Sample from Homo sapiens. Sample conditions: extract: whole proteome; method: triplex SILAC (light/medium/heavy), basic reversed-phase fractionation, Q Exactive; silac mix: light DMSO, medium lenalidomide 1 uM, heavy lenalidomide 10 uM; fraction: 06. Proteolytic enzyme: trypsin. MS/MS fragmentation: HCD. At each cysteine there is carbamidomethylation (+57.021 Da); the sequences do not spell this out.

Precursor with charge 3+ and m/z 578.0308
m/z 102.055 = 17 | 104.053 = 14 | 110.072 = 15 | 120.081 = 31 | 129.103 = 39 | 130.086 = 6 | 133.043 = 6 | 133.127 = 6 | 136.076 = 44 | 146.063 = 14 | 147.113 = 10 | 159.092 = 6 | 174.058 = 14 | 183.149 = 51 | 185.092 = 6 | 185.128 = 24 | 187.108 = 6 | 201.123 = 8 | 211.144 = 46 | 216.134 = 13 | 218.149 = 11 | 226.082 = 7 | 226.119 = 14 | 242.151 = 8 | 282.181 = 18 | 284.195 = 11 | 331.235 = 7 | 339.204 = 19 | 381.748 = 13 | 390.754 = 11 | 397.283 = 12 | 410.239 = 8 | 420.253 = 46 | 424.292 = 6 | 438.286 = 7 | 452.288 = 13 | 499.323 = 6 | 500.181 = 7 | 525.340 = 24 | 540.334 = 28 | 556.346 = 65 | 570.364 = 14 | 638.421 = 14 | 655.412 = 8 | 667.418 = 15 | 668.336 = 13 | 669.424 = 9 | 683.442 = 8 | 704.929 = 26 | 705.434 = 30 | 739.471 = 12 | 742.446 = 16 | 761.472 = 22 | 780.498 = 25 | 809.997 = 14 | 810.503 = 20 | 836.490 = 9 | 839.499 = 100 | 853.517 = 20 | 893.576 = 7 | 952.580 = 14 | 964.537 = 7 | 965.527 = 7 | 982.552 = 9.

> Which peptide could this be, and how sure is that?
IPLAGLSKLPSVPQIAK, probability 0.99

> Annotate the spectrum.
129.103 = y1-H2O; 130.086 = y1-NH3; 147.113 = y1; 183.149 = a2; 185.092 = int(PS); 185.128 = int(LA); 187.108 = int(SV); 201.123 = y2-NH3; 211.144 = b2; 216.134 = int(SK); 218.149 = y2; 226.119 = int(PQ); 242.151 = int(QI); 282.181 = int(PLA); 331.235 = y3; 339.204 = int(PQI); 381.748 = b8-H2O 2+; 390.754 = b8 2+; 410.239 = int(PQIA); 420.253 = y8 2+; 424.292 = a5; 438.286 = b9-H2O 2+; 452.288 = b5; 540.334 = y16 3+; 556.346 = y5; 655.412 = y6; 704.929 = y14 2+; 705.434 = y14 2+ isotope; 742.446 = y7; 761.472 = y15 2+; 780.498 = b8; 809.997 = y16 2+; 810.503 = y16 2+ isotope; 839.499 = y8; 893.576 = b9; 952.580 = y9